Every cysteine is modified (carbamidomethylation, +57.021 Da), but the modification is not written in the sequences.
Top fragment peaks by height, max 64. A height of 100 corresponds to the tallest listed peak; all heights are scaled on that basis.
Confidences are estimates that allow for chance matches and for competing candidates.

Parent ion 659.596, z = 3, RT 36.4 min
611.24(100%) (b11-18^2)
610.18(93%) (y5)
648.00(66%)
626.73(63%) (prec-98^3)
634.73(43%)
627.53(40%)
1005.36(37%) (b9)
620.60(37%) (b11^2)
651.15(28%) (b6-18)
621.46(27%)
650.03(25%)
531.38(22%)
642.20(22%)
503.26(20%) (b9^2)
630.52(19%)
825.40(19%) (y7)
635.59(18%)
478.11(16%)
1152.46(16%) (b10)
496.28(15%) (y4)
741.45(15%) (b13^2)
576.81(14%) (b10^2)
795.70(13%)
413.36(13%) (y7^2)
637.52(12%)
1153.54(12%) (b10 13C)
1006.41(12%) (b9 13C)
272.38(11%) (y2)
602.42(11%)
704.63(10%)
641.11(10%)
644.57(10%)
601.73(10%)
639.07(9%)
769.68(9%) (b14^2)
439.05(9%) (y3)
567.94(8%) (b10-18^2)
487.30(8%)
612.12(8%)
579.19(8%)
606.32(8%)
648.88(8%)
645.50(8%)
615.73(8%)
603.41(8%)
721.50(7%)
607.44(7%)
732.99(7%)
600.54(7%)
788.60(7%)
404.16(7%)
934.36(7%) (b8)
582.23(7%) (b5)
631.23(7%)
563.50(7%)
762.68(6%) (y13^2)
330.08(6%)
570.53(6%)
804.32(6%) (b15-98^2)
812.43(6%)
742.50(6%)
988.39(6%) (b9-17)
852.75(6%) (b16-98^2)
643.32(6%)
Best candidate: [-17.0265]-QPEDESHQAFSQNGS[+79.9663]PR
Chance of being right: 99%
Calculated mass: 1975.7698 Da
Intensity explained: 52%
Backbone bonds with an ion: 10 of 16
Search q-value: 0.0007
Protein match: Membrane-associated guanylate kinase, WW and PDZ domain-containing protein 3 (Magi3, Q9EQJ9)
Taxon: Mus musculus
Neutral mass: 1975.766 Da

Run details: The sample was obtained from Mus musculus. Cleaved with trypsin. The fragmentation method was CID. Fragments were measured at unit resolution, so match them within 0.5 m/z.